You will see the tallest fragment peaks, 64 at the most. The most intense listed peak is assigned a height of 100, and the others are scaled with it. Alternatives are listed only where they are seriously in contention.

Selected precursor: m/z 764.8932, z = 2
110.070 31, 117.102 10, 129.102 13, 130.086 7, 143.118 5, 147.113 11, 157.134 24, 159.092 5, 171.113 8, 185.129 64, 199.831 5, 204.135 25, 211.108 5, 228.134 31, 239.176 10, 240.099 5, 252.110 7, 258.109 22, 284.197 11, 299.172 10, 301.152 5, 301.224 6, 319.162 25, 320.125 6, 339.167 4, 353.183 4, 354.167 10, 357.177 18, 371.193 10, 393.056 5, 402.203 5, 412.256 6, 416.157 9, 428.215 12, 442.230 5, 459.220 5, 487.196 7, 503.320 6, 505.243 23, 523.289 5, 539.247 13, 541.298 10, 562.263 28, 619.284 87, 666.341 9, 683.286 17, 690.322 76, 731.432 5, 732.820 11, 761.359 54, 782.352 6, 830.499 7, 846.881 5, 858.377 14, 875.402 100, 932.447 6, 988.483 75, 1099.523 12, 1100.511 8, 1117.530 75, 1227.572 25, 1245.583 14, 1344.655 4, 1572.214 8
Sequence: LAVQEINAAGGWN[+0.9840]GK
Confidence: confident
Mods: deamidation on N13; Molecular formula: C67H105N19O22; Matched intensity: 82%; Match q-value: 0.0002; Residues whose order the peaks leave open: L1-A2
Peak identities:
- 129.102: y1-H2O
- 130.086: y1-NH3
- 143.118: internal AV-CO
- 147.113: y1
- 157.134: a2
- 159.092: imm W
- 171.113: internal AV
- 185.129: b2
- 204.135: y2
- 228.134: internal VQ
- 240.099: internal QE-H2O
- 258.109: internal QE
- 284.197: b3
- 299.172: internal AVQ
- 301.152: y3-H2O
- 319.162: y3
- 339.167: internal VQE-H2O
- 353.183: internal QEI-H2O
- 357.177: internal VQE
- 371.193: internal QEI
- 412.256: b4
- 416.157: internal GGWN[+0.9840]
- 428.215: internal AVQE
- 505.243: y4
- 523.289: b5-H2O
- 541.298: b5
- 562.263: y5
- 619.284: y6
- 690.322: y7
- 761.359: y8
- 858.377: y9-NH3
- 875.402: y9
- 988.483: y10
- 1099.523: y11-H2O
- 1100.511: y11-NH3
- 1117.530: y11
- 1227.572: y12-H2O
- 1245.583: y12
- 1344.655: y13

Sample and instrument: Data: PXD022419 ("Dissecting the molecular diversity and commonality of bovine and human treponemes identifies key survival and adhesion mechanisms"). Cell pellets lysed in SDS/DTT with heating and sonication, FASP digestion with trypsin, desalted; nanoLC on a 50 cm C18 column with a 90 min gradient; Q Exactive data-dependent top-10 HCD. Sample details: organism: Treponema phagedenis; material: cell pellet. The digestion used trypsin. Instrument used: Q Exactive.